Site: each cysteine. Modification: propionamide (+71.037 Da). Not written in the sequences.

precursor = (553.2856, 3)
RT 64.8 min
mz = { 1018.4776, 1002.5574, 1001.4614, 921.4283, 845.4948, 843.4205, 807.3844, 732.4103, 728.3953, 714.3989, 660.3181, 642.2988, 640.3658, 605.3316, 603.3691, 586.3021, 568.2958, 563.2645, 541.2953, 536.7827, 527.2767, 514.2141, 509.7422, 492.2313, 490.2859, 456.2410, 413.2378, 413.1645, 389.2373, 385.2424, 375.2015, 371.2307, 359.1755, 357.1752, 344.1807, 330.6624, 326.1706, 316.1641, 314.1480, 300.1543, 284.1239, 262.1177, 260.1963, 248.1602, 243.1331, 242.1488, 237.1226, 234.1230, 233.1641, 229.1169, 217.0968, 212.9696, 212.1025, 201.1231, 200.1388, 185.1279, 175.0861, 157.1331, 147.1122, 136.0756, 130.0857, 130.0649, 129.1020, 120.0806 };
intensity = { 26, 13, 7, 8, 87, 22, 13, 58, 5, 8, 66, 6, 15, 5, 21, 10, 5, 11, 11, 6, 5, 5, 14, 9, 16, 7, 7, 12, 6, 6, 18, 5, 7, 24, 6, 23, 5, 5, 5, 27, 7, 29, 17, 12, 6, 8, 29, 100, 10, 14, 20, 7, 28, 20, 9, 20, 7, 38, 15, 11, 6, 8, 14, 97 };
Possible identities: {"ALDIQVPNFPADETK": 0.99}
PTMs: none
Chemical formula: C74H116N18O25
Theoretical neutral mass: 1656.8359 Da
Organism: Bos taurus
What each peak is:
147.11: y(1)
248.16: y(2)
492.23: y(4)
563.26: y(5)
660.32: y(6)
330.66: y(6)++
807.38: y(7)
921.43: y(8)
1018.48: y(9)
509.74: y(9)++
185.13: b(2)
300.15: b(3)
413.24: b(4)
541.30: b(5)
640.37: b(6)
129.10: y(1)-H2O
130.09: y(1)-NH3
1001.46: y(9)-NH3
157.13: a(2)
385.24: a(4)
284.12: internal PAD
316.16: internal FPA
357.18: internal DIQ
413.16: internal PADE
456.24: internal DIQV
514.21: internal PADET
120.08: imm(F)
Further peaks fit a co-eluting peptide: NFLELTELK, charge 2, m/z 553.81; its peaks: y(2) 260.20, b(2) 262.12, b(3) 375.20, y(3) 389.24, y(4) 490.29, y(5) 603.37, y(6) 732.41, y(7) 845.49

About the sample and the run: Sample from Bos taurus. Experimental condition: strain: German Holstein; material: kidney cortex and medulla; medium: total mixed ration, 15% crude protein. Digested with trypsin. Acquisition was done on Q Exactive HF.